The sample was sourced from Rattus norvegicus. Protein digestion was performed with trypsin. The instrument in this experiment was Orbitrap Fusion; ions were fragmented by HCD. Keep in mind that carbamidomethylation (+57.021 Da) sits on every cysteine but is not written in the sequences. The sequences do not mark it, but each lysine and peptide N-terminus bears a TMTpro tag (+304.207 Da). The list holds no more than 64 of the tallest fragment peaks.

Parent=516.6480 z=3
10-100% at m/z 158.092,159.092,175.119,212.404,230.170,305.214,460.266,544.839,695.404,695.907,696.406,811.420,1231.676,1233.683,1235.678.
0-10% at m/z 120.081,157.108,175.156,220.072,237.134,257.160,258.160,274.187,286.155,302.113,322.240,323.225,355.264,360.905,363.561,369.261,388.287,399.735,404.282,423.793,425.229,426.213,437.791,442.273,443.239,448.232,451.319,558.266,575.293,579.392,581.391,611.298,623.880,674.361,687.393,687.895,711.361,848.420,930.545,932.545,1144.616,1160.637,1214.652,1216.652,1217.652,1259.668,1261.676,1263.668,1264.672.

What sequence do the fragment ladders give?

With m/z 516.6480 and charge 3+, the precursor has a neutral mass of 1546.922 Da.

y series, C-terminal end first, starting from the mass of water plus a proton (19.018):
y1 175.119: +156.101 = R
y2 274.187: +99.068 = V
y3 460.266: +186.079 = W
y4 575.293: +115.027 = D
y5 674.361: +99.068 = V
y6 811.420: +137.059 = H
Interval from the last y ion to the full peptide (MH+): 736.51 = K(+304.21) with the terminal +304.21

The peptide assignment is KHVDWVR, for which the calculated mass is 1546.923 Da.

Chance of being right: 99%
Identified fragments:
* 157.11 = y1-H2O
* 158.09 = y1-NH3
* 159.09 = W immonium
* 175.12 = y1
* 237.13 = internal-HV
* 257.16 = y2-NH3
* 258.16 = internal-WV-CO
* 274.19 = y2
* 286.16 = internal-WV
* 302.11 = internal-DW
* 305.21 = tag ion
* 369.26 = b1++
* 437.79 = b2++
* 443.24 = y3-NH3
* 460.27 = y3
* 544.84 = b4++
* 558.27 = y4-NH3
* 575.29 = y4
* 674.36 = y5
* 811.42 = y6